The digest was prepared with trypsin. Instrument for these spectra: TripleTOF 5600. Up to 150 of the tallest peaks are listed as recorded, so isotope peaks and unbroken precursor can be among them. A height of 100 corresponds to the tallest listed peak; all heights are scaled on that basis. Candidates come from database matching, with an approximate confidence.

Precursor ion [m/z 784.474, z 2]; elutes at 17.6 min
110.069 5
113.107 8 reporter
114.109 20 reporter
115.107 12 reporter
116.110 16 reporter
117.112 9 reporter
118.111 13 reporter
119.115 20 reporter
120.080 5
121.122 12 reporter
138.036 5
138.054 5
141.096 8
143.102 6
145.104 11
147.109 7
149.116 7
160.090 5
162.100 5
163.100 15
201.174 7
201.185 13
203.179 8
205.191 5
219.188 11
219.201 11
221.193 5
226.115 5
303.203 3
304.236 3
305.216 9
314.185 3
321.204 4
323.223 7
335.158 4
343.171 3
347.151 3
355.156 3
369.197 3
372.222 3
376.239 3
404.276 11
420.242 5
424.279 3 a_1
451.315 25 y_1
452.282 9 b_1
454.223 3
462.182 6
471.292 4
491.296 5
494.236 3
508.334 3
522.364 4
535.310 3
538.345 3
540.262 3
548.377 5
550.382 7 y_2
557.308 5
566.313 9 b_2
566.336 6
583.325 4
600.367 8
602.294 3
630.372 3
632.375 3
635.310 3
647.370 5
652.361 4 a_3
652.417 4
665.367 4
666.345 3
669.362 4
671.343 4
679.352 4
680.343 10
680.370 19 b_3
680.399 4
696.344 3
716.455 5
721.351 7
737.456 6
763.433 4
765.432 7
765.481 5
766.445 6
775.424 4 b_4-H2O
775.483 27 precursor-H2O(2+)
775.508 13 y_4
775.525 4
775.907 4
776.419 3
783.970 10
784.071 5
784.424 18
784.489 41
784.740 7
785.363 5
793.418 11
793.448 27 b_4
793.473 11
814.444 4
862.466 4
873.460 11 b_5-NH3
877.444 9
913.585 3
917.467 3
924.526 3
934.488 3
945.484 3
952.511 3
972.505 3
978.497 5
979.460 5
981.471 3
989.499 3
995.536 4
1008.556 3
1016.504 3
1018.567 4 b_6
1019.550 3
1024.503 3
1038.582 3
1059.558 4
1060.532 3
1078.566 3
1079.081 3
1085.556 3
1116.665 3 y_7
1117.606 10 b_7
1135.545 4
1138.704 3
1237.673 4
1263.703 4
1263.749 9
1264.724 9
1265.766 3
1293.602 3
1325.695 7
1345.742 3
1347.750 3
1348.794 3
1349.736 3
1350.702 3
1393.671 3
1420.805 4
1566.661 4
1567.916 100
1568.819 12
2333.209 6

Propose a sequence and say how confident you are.
[iTRAQ8plex]-FNNIPQVK[iTRAQ8plex]
P(correct): 0.95

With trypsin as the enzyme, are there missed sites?
Count: 0.

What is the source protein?
ATP citrate synthase (Ahy_B01g055527, A0A445AWL1), residues 244 to 251; the same sequence is also encoded elsewhere (other genes: 1).

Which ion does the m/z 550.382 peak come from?
The ion at m/z 550.382 is y_2, corresponding to the last 2 residues (VK), charge 1+.